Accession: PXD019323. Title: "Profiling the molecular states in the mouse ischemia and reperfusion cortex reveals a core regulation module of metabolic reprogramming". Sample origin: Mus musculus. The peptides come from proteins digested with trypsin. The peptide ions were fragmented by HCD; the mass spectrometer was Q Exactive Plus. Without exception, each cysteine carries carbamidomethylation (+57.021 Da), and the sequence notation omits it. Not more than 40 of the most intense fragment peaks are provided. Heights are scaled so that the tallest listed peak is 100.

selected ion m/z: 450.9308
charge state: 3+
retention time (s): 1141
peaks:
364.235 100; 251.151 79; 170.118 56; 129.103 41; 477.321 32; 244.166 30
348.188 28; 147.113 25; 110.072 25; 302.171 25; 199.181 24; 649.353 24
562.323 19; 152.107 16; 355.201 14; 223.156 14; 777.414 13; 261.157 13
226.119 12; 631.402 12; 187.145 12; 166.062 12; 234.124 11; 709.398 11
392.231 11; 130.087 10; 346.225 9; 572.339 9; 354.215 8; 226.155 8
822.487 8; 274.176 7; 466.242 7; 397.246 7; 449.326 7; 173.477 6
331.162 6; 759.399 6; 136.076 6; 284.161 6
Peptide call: LHLLPGASK(hib)SNK
Assignment confidence: probable, 90%
Also possible: none in contention
Elemental formula: C60H103N17O18
Theoretical neutral mass: 1349.7667 Da
Precursor mass error: +2.9 ppm
Cleavages seen: 10 of 11
Protein match: Rabphilin-3A (Rph3a, P47708)
Position in protein: 421-432
Precursor neutral mass: 1349.771 Da
Identified fragments:
- immonium H, 110.07
- y1-H2O, 129.10
- y1-NH3, 130.09
- y1, 147.11
- a2, 223.16
- int(PGA), 226.12
- b2, 251.15
- y2, 261.16
- int(SK(hib)-CO), 274.18
- int(SK(hib)-H2O), 284.16
- int(SK(hib)), 302.17
- y3-NH3, 331.16
- b3-H2O, 346.23
- y3, 348.19
- b3, 364.24
- a4, 449.33
- b4, 477.32
- y4, 562.32
- b6, 631.40
- y5, 649.35
- y7-H2O, 759.40
- y7, 777.41